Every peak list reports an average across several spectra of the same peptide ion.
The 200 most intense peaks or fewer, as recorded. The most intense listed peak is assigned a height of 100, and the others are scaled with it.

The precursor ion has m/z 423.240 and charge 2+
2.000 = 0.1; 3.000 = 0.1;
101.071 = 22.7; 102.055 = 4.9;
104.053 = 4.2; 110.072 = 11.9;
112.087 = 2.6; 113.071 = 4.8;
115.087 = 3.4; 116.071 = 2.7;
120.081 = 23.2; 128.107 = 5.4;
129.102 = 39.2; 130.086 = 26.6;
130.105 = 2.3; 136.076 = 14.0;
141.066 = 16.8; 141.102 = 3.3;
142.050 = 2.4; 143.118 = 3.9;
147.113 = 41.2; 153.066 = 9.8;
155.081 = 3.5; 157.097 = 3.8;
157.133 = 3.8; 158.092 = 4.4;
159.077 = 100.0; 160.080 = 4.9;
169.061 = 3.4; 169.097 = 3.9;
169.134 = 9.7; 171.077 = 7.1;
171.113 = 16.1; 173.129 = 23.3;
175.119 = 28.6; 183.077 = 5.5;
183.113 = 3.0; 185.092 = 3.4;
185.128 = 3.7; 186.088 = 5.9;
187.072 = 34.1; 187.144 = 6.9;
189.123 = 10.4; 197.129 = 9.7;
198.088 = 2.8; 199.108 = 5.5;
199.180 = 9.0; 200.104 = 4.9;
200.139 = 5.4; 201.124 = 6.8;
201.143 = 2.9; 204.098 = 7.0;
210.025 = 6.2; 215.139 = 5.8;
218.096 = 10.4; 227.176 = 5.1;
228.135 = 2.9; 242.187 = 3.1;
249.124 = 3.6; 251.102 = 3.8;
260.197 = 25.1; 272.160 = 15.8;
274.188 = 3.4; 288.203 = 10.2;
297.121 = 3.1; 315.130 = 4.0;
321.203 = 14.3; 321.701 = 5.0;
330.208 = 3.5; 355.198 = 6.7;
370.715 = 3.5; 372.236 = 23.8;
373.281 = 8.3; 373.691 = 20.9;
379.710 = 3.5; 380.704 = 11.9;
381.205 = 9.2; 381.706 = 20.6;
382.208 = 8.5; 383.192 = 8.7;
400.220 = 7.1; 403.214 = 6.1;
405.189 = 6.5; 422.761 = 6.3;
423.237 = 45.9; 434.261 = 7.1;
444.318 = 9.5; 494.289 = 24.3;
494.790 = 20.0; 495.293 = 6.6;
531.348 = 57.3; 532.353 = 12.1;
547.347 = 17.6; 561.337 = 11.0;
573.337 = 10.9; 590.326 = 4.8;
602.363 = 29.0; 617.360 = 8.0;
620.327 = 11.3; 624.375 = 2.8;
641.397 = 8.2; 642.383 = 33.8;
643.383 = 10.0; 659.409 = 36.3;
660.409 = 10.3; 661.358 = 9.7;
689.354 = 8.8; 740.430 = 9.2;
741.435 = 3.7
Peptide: DAQSALLK
Confidence in the match: firm
Alternative assignments: -
Theoretical neutral mass: 844.4654 Da | Residues whose order the peaks leave open: D1-A2
Ions assigned: {"159.077": "a2", "531.348": "y5", "423.237": "prec++", "147.113": "y1", "129.102": "y1-H2O", "659.409": "y6", "187.072": "b2", "642.383": "y6-NH3", "130.086": "y1-NH3", "260.197": "y2", "101.071": "imm Q", "272.160": "int(SAL)", "321.203": "y6-H2O++", "532.353": "y5 M+1", "660.409": "y6 M+1", "643.383": "y6-NH3 M+1", "444.318": "y4", "373.281": "y3", "641.397": "y6-H2O", "400.220": "int(QSAL)", "321.701": "y6-H2O++ M+1", "160.080": "a2 M+1", "315.130": "b3", "330.208": "y6++", "169.061": "b2-H2O", "297.121": "b3-H2O", "242.187": "y2-H2O", "130.105": "y1-H2O M+1"}

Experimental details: The sample is from Escherichia coli. Spectra were acquired by HCD fragmentation.